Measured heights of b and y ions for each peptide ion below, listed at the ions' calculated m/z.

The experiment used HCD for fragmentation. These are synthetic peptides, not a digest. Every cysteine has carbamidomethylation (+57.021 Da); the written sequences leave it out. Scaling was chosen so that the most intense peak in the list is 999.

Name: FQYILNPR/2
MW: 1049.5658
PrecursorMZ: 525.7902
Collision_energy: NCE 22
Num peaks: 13
272.172 110 y2
276.134 969 b2
386.215 130 y3
388.227 20 y6^2+
439.198 200 b3
452.256 70 y7^2+
499.299 260 y4
552.282 70 b4
612.383 250 y5
665.366 20 b5
775.446 999 y6
779.409 20 b6
903.505 10 y7

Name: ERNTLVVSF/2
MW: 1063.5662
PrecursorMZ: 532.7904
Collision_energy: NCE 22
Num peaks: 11
166.086 280 y1
253.118 929 y2
352.187 180 y3
357.201 90 b6^2+
406.735 140 b7^2+
450.251 180 b8^2+
451.255 30 y4
614.326 120 b5
713.394 599 b6
812.462 999 b7
899.495 230 b8

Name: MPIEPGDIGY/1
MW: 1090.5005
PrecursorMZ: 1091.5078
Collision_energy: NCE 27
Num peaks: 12
229.101 10 b2
342.185 60 b3
352.187 10 y3
471.227 200 b4
568.280 20 b5
621.288 999 y6
625.301 30 b6
740.328 130 b7
750.330 90 y7
853.412 140 b8
910.434 30 b9
960.467 30 y9

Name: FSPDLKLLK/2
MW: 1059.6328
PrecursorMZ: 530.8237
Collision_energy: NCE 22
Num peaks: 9
147.113 20 y1
235.108 220 b2
413.773 999 y7^2+
457.289 130 y8^2+
614.460 20 y5
729.487 10 y6
826.540 340 y7
913.572 20 y8
914.535 20 b8